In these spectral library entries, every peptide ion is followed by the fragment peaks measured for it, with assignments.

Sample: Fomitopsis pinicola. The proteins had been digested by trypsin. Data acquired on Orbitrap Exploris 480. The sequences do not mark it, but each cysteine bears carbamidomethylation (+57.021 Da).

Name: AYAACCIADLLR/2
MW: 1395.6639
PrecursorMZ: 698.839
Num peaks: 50
120.081 16
123.837 7
129.103 30
130.067 8
133.044 8 Imm-C(cam)
136.076 50 Imm-Y
136.087 8
143.118 19
147.113 9
157.300 8
159.092 10
170.439 9
174.131 8
175.119 30 y1
185.305 8
199.144 10
199.181 60
201.123 8
203.066 14
207.113 43 a2
215.138 17
226.545 100
227.175 57
228.136 12
232.112 9
235.108 41 b2
243.135 33
288.202 8 y2
289.912 8
302.134 21
306.145 29 b3
340.262 10
356.220 11
401.289 9 y3
469.297 12
487.265 23
516.319 10 y4
587.354 20 y5
702.380 33
816.422 65
860.472 34 y7
921.963 11
929.508 58
1002.480 10 y8-H2O
1020.493 36 y8
1058.541 55
1063.527 16
1091.542 28 y9
1162.574 29 y10
1171.632 77
Match probability: 99%

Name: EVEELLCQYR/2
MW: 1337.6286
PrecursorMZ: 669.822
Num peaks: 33
120.081 34
129.103 27
136.076 15 Imm-Y
144.316 9
147.113 19
175.119 18 y1
183.112 17
201.104 10
201.123 53 a2
226.157 16
226.534 82
226.566 100
244.166 62
259.094 13
266.116 17
267.150 14
359.030 25
361.025 19
385.187 25
413.180 15
504.287 9
542.223 12
626.271 35 y4
683.409 31
694.364 10
739.355 50 y5
782.483 22
852.437 27 y6
911.514 17
981.491 22 y7
1058.594 14
1079.547 11
1110.536 29 y8
Match probability: 99%